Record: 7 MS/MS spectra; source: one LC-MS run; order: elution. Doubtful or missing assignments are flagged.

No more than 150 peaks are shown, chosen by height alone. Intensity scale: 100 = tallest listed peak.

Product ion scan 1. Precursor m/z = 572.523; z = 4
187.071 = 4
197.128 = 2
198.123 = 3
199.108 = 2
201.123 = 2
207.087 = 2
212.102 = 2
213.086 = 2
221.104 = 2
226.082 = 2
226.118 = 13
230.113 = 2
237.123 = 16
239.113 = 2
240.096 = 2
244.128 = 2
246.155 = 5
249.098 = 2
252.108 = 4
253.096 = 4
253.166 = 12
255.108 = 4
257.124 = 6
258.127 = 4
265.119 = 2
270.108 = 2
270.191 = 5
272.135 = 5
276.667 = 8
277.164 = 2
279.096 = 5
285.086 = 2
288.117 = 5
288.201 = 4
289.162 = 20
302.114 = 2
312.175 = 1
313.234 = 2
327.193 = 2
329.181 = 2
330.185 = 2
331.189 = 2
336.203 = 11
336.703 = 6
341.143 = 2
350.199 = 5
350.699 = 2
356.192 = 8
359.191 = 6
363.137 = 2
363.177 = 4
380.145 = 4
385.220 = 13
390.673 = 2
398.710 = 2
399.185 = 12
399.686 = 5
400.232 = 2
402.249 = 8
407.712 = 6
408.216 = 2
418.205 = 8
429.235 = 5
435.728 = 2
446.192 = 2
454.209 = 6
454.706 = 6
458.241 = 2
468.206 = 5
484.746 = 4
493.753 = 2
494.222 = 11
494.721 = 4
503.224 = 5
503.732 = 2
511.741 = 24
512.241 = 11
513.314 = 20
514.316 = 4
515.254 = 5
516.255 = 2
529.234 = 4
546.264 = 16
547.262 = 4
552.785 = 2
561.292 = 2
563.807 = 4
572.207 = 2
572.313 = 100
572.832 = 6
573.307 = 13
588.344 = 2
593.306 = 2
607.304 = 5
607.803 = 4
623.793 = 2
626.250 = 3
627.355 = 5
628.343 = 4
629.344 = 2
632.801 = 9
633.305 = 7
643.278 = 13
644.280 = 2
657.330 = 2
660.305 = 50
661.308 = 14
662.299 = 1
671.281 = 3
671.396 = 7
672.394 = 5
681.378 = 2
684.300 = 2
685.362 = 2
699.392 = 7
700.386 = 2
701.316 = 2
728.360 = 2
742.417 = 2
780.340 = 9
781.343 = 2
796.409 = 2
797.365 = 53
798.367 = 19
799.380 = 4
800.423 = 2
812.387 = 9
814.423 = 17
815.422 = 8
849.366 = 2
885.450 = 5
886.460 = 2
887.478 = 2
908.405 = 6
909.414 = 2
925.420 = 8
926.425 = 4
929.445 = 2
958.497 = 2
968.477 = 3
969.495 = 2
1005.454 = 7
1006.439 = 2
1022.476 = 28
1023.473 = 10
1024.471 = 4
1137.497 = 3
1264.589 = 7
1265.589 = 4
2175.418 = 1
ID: IRDKWDATYDPQHNQENR selected as M+1, 99%
PTMs: none; Matched intensity: 62%; Bonds covered: 15 of 17
Annotation:
- int DA, 187.071
- int PQ-CO, 198.123
- int DP, 213.086
- int PQ, 226.118
- int DK, 244.128
- int HN, 252.108
- b2-NH3, 253.166
- y4-NH3++, 265.119
- int DAT-H2O, 270.108
- b2, 270.191
- y2-NH3, 272.135
- int YD, 279.096
- int DAT, 288.117
- y2, 289.162
- int WD, 302.114
- int DPQ, 341.143
- b5++, 350.199
- b5++ isotope, 350.699
- int PQH, 363.177
- int TYD, 380.145
- b3, 385.220
- y6-NH3++, 390.673
- b6-H2O++, 398.710
- y6++, 399.185
- y6++ isotope, 399.686
- int RDK, 400.232
- b6++, 407.712
- b6++ isotope, 408.216
- y3, 418.205
- y7-H2O++, 454.209
- y7-NH3++, 454.706
- b8-H2O++, 484.746
- b8++, 493.753
- y8-NH3++, 503.224
- y8++, 511.741
- y8++ isotope, 512.241
- b4, 513.314
- b4 isotope, 514.316
- y4-NH3, 529.234
- y4, 546.264
- y4 isotope, 547.262
- b10-H2O++, 623.793
- b10++, 632.801
- b10++ isotope, 633.305
- y5-NH3, 643.278
- y5-NH3 isotope, 644.280
- y5, 660.305
- y5 isotope, 661.308
- a5, 671.396
- a5 isotope, 672.394
- b5-H2O, 681.378
- b5, 699.392
- y11++, 701.316
- y6-NH3, 780.340
- y6-NH3 isotope, 781.343
- b6-H2O, 796.409
- y6, 797.365
- y6 isotope, 798.367
- b6, 814.423
- b6 isotope, 815.422
- b7, 885.450
- b7 isotope, 886.460
- y7-NH3, 908.405
- y7-NH3 isotope, 909.414
- y7, 925.420
- y7 isotope, 926.425
- y8-NH3, 1005.454
- y8, 1022.476
- y8 isotope, 1023.473
- y8 2nd isotope, 1024.471
- y9, 1137.497
- b10, 1264.589
- b10 isotope, 1265.589

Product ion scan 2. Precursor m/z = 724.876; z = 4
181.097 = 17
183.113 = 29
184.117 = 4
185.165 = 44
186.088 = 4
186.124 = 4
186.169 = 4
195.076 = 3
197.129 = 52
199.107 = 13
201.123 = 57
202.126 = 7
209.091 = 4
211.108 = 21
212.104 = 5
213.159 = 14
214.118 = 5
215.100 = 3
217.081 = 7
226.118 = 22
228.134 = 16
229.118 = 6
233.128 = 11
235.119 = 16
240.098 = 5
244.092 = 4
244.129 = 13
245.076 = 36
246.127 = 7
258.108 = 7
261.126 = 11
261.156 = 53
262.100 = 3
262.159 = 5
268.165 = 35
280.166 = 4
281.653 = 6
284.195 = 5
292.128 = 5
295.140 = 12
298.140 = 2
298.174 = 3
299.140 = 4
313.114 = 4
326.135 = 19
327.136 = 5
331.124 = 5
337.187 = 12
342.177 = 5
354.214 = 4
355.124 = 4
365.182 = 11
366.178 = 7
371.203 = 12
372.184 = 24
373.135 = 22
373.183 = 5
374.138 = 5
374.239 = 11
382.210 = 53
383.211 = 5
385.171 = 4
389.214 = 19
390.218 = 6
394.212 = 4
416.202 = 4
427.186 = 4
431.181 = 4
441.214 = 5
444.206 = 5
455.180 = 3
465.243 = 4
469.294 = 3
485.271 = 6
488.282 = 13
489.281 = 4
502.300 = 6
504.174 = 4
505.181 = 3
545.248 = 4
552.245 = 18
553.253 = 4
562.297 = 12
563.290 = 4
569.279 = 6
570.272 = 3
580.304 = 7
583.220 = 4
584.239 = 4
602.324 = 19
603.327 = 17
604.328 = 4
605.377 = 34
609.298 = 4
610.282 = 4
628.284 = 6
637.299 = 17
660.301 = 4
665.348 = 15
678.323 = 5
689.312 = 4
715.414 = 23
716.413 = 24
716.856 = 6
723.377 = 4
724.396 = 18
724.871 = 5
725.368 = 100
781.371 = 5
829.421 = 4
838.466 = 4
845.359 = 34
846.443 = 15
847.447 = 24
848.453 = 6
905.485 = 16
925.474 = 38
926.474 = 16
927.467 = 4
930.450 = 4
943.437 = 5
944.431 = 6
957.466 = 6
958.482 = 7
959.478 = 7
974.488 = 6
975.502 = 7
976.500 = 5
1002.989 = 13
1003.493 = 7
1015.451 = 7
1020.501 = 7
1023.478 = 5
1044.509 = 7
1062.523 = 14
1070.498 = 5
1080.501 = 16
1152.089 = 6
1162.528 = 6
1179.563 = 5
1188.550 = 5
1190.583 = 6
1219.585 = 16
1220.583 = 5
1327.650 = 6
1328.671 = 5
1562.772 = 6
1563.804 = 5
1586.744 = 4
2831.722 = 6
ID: VLPVAN(deam)PTVGGTDLPHHQHPYYQINK, 55%; VLPVANPTVGGTDLPHHQHPYYQINK selected as M+1, 35%
A deamidated peptide is hard to tell from a heavier isotope of the unmodified one.
Annotation, taking the likeliest candidate:
- a2, 185.165
- a2 isotope, 186.169
- b2, 213.159
- y2-NH3, 244.129
- y2, 261.156
- y2 isotope, 262.159
- y3, 374.239
- y4-NH3, 485.271
- y4, 502.300
- y5, 665.348
- p++++, 724.871
- y12++, 781.371
- y13-NH3++, 829.421
- y7, 925.474
- y7 isotope, 926.474
- y16++, 974.488
- y17++, 1002.989
- y17++ isotope, 1003.493
- y8, 1062.523
- y9, 1190.583
- y10, 1327.650

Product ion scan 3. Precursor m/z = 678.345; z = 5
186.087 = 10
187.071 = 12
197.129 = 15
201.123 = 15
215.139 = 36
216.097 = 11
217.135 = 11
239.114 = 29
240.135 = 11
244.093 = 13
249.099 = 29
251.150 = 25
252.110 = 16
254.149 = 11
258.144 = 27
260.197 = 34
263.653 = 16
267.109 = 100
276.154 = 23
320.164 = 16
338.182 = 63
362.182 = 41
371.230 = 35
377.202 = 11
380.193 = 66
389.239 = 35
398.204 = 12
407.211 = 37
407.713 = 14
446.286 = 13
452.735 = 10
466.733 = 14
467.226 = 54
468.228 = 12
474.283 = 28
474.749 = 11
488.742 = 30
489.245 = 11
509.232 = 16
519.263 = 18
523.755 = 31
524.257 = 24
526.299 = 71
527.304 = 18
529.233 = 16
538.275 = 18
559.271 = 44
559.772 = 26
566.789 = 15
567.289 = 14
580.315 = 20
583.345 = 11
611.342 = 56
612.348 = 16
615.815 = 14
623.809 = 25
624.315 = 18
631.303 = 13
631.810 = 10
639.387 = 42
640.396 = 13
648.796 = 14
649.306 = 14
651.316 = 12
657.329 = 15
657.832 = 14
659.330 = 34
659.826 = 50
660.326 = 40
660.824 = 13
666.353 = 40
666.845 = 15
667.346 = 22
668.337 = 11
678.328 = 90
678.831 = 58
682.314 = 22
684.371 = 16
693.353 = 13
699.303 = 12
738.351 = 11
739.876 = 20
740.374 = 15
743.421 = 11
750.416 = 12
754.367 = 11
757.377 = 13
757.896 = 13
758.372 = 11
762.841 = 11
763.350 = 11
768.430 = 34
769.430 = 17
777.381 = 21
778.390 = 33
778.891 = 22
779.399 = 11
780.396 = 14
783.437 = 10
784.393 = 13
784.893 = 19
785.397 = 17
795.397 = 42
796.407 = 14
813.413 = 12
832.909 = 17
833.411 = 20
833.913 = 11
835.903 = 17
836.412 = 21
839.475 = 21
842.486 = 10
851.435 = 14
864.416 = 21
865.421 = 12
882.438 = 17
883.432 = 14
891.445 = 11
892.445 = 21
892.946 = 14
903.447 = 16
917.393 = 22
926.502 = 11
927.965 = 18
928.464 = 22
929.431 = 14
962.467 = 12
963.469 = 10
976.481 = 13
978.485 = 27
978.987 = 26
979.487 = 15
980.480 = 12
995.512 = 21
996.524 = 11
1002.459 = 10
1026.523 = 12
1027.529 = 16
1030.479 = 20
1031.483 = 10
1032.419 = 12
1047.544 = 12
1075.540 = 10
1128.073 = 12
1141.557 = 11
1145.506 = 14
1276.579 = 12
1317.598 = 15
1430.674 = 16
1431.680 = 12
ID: TVHELSSQLHNALTALDQREDTSAELHELK selected as M+2, 80%; TVHELSSQLHN(deam)ALTALDQREDTSAELHELK selected as M+1, 20%
A deamidated peptide is hard to tell from a heavier isotope of the unmodified one.
Annotation, taking the likeliest candidate:
- b2, 201.123
- y2, 260.197
- y4++, 263.653
- b3, 338.182
- int HEL-H2O, 362.182
- y3-H2O, 371.230
- int HEL, 380.193
- y3, 389.239
- b4, 467.226
- b4 isotope, 468.228
- y13+++, 519.263
- y4, 526.299
- y4 isotope, 527.304
- int DQRE, 529.233
- b10++, 566.789
- b10++ isotope, 567.289
- b5, 580.315
- b11++, 623.809
- b11++ isotope, 624.315
- y5, 639.387
- y5 isotope, 640.396
- b12++, 659.330
- b12++ isotope, 659.826
- b12++ 2nd isotope, 660.326
- b12++ 3rd isotope, 660.824
- b6, 667.346
- y6-H2O, 750.416
- b7, 754.367
- y6, 768.430
- y6 isotope, 769.430
- y13++, 778.390
- y13++ isotope, 778.891
- y13++ 2nd isotope, 779.399
- y14++, 835.903
- y14++ isotope, 836.412
- b8-H2O, 864.416
- b8-H2O isotope, 865.421
- b8, 882.438
- y15++, 892.445
- y15++ isotope, 892.946
- y8, 926.502
- y16++, 927.965
- y16++ isotope, 928.464
- y17++, 978.485
- y17++ isotope, 978.987
- y17++ 2nd isotope, 979.487
- b9, 995.512
- b9 isotope, 996.524
- y18-NH3++, 1026.523
- y9, 1027.529

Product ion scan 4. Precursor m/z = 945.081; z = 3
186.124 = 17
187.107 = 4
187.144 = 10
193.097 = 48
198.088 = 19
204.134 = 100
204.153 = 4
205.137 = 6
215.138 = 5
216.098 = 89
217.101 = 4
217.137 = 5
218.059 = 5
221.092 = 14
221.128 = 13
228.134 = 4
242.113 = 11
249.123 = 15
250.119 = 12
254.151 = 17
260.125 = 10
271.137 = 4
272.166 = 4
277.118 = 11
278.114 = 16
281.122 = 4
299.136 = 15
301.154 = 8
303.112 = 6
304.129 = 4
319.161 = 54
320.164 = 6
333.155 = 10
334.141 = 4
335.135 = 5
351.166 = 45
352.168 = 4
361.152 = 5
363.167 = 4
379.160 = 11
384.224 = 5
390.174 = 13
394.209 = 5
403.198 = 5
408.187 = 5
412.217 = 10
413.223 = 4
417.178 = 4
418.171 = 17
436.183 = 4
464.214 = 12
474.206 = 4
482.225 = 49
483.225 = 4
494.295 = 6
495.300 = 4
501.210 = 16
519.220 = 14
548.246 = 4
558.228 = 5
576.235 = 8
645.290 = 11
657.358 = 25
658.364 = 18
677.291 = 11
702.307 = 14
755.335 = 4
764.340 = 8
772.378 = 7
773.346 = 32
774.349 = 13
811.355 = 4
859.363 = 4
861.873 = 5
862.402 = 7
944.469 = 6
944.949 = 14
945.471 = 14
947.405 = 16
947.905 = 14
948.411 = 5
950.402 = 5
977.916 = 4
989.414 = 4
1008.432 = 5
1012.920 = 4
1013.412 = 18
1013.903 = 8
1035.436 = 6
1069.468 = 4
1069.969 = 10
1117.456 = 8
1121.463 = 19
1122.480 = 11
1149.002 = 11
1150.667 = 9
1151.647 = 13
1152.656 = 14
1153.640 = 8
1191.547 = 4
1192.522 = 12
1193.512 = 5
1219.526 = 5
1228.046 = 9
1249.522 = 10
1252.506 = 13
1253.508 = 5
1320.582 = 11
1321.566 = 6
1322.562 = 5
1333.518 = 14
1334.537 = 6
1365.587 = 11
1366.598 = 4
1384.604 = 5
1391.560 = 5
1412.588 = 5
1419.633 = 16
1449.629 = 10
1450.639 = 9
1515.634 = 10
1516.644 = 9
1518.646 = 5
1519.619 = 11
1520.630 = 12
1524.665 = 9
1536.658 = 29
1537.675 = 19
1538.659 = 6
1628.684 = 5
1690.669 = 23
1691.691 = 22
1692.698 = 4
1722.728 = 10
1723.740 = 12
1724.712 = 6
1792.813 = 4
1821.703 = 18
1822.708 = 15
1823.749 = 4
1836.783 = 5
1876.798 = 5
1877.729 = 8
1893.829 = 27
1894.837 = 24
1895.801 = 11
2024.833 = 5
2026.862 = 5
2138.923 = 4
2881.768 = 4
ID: TGGYGTGTLMGNWSEERFDAGYYDGK selected as M+1, 98%
PTMs: none; Matched intensity: 54%; Bonds covered: 19 of 25
Annotation:
- y2-H2O, 186.124
- y2-NH3, 187.107
- int TL-CO, 187.144
- int GY-CO, 193.097
- b3-H2O, 198.088
- y2, 204.134
- y2 isotope, 205.137
- int TL, 215.138
- b3, 216.098
- b3 isotope, 217.101
- int GY, 221.092
- int TGT-H2O, 242.113
- int TGT, 260.125
- int GGY, 278.114
- y3-H2O, 301.154
- int MGN, 303.112
- y3, 319.161
- y3 isotope, 320.164
- int FDA, 334.141
- int GGYG, 335.135
- a4, 351.166
- a4 isotope, 352.168
- b4-H2O, 361.152
- b4, 379.160
- int GTLM, 403.198
- a5, 408.187
- b5-H2O, 418.171
- b5, 436.183
- y4-H2O, 464.214
- y4, 482.225
- y4 isotope, 483.225
- b6-H2O, 519.220
- int ERFD, 548.246
- b7-H2O, 576.235
- y5, 645.290
- b8-H2O, 677.291
- y6, 702.307
- y7-H2O, 755.335
- y7, 773.346
- y7 isotope, 774.349
- y14++, 861.873
- y16++, 947.405
- y16++ isotope, 947.905
- y16++ 2nd isotope, 948.411
- y17++, 1012.920
- y9, 1035.436
- y18++, 1069.468
- y18++ isotope, 1069.969
- y10, 1191.547
- y11, 1320.582
- b14-H2O, 1365.587
- b14-H2O isotope, 1366.598
- y12, 1449.629
- y12 isotope, 1450.639
- y13-H2O, 1518.646
- y13-NH3, 1519.619
- y13-NH3 isotope, 1520.630
- y13, 1536.658
- y13 isotope, 1537.675
- y14, 1722.728
- y14 isotope, 1723.740
- y15, 1836.783
- y17, 2024.833

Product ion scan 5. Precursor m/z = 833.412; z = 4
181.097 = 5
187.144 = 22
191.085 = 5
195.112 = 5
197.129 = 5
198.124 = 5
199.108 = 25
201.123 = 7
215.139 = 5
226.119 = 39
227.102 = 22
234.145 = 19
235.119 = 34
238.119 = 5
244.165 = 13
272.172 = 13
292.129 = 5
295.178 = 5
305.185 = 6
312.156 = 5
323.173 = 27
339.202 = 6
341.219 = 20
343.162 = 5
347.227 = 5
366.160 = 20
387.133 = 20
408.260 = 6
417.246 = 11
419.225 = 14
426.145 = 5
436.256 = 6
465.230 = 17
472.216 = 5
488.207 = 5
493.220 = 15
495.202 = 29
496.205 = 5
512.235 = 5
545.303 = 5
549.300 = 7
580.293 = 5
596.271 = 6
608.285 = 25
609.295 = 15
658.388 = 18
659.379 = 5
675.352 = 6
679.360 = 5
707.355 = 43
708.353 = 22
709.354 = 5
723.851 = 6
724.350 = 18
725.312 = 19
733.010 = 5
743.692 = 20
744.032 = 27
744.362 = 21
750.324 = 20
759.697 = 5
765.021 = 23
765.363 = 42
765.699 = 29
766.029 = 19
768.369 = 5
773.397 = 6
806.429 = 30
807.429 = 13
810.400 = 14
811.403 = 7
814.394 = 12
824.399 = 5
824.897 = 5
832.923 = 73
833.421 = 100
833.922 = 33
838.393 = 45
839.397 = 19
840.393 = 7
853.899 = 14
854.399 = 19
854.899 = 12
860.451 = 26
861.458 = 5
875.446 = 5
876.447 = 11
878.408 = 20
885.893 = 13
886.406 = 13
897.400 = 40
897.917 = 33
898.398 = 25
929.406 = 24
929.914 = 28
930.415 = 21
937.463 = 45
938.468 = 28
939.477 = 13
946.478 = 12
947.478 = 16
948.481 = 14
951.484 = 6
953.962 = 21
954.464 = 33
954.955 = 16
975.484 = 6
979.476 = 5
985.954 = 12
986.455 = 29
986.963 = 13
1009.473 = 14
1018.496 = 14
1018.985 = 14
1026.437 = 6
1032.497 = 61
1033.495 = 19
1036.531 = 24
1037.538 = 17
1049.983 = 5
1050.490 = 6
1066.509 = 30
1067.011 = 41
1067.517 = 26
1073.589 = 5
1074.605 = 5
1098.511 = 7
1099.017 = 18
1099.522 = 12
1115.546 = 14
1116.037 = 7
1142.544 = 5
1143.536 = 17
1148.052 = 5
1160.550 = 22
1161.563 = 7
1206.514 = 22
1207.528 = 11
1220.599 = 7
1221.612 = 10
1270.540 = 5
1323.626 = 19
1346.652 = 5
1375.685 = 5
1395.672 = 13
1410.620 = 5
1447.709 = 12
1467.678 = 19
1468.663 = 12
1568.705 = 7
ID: MVPHMELVVPPQLSGSTRVPM(ox)EFGAEC(cam)TGR selected as M+2, 98%
PTMs: oxidation on M21 and carbamidomethylation on C27; Matched intensity: 39%; Bonds covered: 17 of 29
Annotation:
- int PPQ, 323.173
- int PQL, 339.202
- int PHM, 366.160
- int PPQL, 436.256
- b4, 465.230
- y4, 493.220
- int PHME, 495.202
- int PHME isotope, 496.205
- b5, 596.271
- int PHMEL, 608.285
- int PHMELV, 707.355
- int PHMELV isotope, 708.353
- int PHMELV 2nd isotope, 709.354
- b6, 725.312
- y7, 750.324
- y21+++, 765.021
- a7, 810.400
- a7 isotope, 811.403
- b7, 838.393
- b7 isotope, 839.397
- b7 2nd isotope, 840.393
- y16-CH4SO++, 853.899
- y16-CH4SO++ isotope, 854.399
- y16-CH4SO++ 2nd isotope, 854.899
- y16++, 885.893
- y8, 897.400
- y8 isotope, 898.398
- y17++, 929.406
- y17++ isotope, 929.914
- y17++ 2nd isotope, 930.415
- b8, 937.463
- b8 isotope, 938.468
- b8 2nd isotope, 939.477
- y18-CH4SO++, 953.962
- y18-CH4SO++ isotope, 954.464
- y18++, 985.954
- y18++ isotope, 986.455
- y18++ 2nd isotope, 986.963
- y9, 1026.437
- b9, 1036.531
- b9 isotope, 1037.538
- y19++, 1049.983
- y19++ isotope, 1050.490
- y29+++, 1066.509
- y20++, 1098.511
- y20++ isotope, 1099.017
- y20++ 2nd isotope, 1099.522
- y11-CH4SO, 1206.514
- y11-CH4SO isotope, 1207.528
- y11, 1270.540

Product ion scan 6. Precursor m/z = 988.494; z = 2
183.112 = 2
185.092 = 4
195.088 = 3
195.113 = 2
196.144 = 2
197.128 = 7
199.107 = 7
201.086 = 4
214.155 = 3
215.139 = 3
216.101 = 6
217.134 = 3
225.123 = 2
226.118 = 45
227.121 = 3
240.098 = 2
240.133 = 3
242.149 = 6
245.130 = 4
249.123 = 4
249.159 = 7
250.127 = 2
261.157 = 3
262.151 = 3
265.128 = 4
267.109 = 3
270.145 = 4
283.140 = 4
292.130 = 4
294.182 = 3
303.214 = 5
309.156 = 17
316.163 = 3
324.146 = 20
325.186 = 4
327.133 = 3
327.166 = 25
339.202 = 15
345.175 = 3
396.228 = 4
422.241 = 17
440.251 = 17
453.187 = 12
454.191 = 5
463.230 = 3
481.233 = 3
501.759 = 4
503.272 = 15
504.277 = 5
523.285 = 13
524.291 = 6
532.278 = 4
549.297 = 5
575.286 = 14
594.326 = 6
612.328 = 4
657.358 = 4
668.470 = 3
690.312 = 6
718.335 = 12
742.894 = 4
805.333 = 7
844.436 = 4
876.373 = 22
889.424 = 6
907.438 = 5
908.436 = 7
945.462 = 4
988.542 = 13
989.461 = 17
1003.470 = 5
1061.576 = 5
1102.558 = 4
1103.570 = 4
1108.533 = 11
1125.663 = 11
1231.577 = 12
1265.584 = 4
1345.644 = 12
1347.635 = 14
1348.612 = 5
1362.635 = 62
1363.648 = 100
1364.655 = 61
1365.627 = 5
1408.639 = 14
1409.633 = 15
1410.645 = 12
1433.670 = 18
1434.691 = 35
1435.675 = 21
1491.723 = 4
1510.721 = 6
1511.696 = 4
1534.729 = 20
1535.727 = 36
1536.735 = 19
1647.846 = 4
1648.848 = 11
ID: TPQLTAPSAAEQFEAAWR selected as M+2, 90%
PTMs: none; Matched intensity: 47%; Bonds covered: 8 of 17
Annotation:
- b2, 199.107
- int TAP, 270.145
- b3-H2O, 309.156
- b3, 327.166
- int PQL, 339.202
- b4-H2O, 422.241
- b4, 440.251
- y4, 503.272
- y4 isotope, 504.277
- b5-H2O, 523.285
- b5-H2O isotope, 524.291
- b6-H2O, 594.326
- b6, 612.328
- y7-H2O, 889.424
- y7, 907.438
- y7 isotope, 908.436
- y11, 1265.584
- y12, 1362.635
- y12 isotope, 1363.648
- y12 2nd isotope, 1364.655
- y13, 1433.670
- y14, 1534.729
- y14 isotope, 1535.727
- y14 2nd isotope, 1536.735

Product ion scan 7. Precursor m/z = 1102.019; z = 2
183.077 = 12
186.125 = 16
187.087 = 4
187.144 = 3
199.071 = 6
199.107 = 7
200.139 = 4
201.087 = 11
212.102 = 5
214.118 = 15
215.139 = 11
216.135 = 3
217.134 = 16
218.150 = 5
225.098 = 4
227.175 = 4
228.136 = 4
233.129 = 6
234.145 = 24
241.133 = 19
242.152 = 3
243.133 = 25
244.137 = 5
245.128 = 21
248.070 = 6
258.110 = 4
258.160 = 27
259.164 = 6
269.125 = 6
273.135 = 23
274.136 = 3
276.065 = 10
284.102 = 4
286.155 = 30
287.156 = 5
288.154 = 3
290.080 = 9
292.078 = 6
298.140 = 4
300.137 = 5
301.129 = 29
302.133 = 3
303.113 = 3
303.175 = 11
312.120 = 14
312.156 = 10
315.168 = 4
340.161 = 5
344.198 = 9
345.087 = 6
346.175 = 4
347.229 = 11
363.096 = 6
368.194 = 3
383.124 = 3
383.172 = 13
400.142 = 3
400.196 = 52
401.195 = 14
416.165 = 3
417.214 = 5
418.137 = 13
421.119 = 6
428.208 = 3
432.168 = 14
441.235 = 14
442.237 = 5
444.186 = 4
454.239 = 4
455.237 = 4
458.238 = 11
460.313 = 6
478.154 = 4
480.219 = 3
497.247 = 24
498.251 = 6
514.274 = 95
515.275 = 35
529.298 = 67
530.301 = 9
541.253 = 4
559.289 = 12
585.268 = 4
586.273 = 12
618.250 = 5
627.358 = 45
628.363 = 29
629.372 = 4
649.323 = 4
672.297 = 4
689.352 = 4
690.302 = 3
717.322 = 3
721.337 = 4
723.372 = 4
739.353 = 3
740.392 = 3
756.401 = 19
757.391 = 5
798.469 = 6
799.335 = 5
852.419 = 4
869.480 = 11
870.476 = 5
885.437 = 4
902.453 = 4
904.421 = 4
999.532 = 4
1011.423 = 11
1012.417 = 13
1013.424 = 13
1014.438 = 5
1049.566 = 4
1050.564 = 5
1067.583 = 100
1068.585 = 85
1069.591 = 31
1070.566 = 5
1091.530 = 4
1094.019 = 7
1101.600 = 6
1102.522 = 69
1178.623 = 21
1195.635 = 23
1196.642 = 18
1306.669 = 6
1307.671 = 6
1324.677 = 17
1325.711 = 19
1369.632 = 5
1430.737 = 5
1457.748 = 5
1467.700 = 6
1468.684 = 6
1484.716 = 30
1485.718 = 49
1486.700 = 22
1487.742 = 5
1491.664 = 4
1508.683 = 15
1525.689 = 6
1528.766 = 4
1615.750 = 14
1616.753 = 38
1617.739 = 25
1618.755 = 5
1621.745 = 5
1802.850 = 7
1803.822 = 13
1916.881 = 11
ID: WVNWMC(cam)EQPTLEIPNGAR selected as M+2, 99%
PTMs: carbamidomethylation on C6; Matched intensity: 59%; Bonds covered: 13 of 17
Annotation:
- int TL-CO, 187.144
- int PT, 199.107
- int PN, 212.102
- int VN, 214.118
- int TL, 215.139
- int LE, 243.133
- int LE isotope, 244.137
- int EQ, 258.110
- a2, 258.160
- a2 isotope, 259.164
- int PNG, 269.125
- int NW-CO, 273.135
- int NW-CO isotope, 274.136
- b2, 286.155
- b2 isotope, 287.156
- int C(cam)E, 290.080
- int MC(cam), 292.078
- int NW, 301.129
- int NW isotope, 302.133
- y3, 303.175
- int PNGA, 340.161
- b3-NH3, 383.172
- b3, 400.196
- b3 isotope, 401.195
- y4, 417.214
- int C(cam)EQ, 418.137
- int MC(cam)E, 421.119
- int NWM, 432.168
- int PTLE, 441.235
- int PTLE isotope, 442.237
- int WMC(cam), 478.154
- y5-NH3, 497.247
- y5-NH3 isotope, 498.251
- y5, 514.274
- y5 isotope, 515.275
- b4, 586.273
- y6, 627.358
- y6 isotope, 628.363
- y6 2nd isotope, 629.372
- b5, 717.322
- y7, 756.401
- y8, 869.480
- y8 isotope, 870.476
- y10-H2O, 1049.566
- y10-NH3, 1050.564
- y10, 1067.583
- y10 isotope, 1068.585
- y10 2nd isotope, 1069.591
- y11-NH3, 1178.623
- y11, 1195.635
- y11 isotope, 1196.642
- y12-H2O, 1306.669
- y12-NH3, 1307.671
- y12, 1324.677
- y13-NH3, 1467.700
- y13, 1484.716
- y13 isotope, 1485.718
- y14, 1615.750
- y14 isotope, 1616.753

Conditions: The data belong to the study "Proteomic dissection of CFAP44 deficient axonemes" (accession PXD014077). Organism of origin: Leishmania mexicana MHOM/GT/2001/U1103. The sample: strain: MHOM/GT/2001/U1103 Cas9 T7; material: flagellar skeletons (axonemes) of promastigotes; genotype: parental (Cas9 T7); extract: detergent- and salt-insoluble flagellar skeleton fraction. Cleavage enzyme: trypsin. The mass spectrometer used was Q Exactive, with HCD as the fragmentation method.